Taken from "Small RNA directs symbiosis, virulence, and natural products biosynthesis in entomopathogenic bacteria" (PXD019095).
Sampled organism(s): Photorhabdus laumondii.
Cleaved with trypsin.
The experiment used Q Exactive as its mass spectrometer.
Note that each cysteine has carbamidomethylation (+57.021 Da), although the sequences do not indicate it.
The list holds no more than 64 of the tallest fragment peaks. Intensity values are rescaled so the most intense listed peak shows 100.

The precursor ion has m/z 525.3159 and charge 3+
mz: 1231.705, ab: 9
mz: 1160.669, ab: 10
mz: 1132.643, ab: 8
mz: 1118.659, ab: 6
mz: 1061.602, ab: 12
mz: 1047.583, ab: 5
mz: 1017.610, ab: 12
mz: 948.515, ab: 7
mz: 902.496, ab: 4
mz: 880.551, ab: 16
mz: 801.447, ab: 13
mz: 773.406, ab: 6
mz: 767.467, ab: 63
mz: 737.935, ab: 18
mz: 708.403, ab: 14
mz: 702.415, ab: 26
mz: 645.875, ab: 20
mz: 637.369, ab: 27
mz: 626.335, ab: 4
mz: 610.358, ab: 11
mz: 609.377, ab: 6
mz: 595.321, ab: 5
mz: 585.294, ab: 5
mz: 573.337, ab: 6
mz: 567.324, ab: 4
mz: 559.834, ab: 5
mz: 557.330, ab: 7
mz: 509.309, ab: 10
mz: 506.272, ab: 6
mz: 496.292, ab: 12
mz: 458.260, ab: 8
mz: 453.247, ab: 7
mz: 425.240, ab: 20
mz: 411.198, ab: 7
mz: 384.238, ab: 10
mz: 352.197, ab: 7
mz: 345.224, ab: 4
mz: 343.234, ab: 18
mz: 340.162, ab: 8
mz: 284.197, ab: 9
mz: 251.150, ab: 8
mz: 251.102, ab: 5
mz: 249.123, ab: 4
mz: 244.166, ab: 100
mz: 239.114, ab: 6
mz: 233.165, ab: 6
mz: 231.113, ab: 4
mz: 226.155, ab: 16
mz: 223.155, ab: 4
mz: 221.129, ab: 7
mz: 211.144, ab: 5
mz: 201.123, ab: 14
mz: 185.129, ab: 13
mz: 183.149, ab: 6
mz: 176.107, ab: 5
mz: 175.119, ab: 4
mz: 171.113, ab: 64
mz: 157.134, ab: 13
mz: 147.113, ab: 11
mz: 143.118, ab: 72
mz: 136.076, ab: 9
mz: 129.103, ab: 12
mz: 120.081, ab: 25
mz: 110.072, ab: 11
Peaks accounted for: y2 244.166; a2 143.118; b2 171.113; y7 767.467; y13²⁺ 702.415; int. PIVD 425.240; y12²⁺ 645.875; y3 343.234; y14²⁺ 737.935; y8 880.551; y2-H2O 226.155; int. AL 185.129; int. AL-CO 157.134; b10 1017.610; y1-H2O 129.103; y1 147.113; Imm-H 110.072; y11²⁺ 610.358; y7²⁺ 384.238; b10²⁺ 509.309; b12 1231.705; b3 284.197; int. HL 251.150; y4 458.260; int. TTH 340.162; int. TTHL 453.247; int. ATTH 411.198; b6 557.330; int. THL 352.197; int. TH 239.114; int. LP-CO 183.149; y10 1118.659; y10²⁺ 559.834; int. LP 211.144; int. HL-CO 223.155
Suggested sequence: VALATTHLPIVDVPK
Conf.: almost certain, 99%
Mass error: +1.2 ppm; Matched intensity: 73%; Bonds covered: 13 of 14; Residues whose order the peaks leave open: P9-I10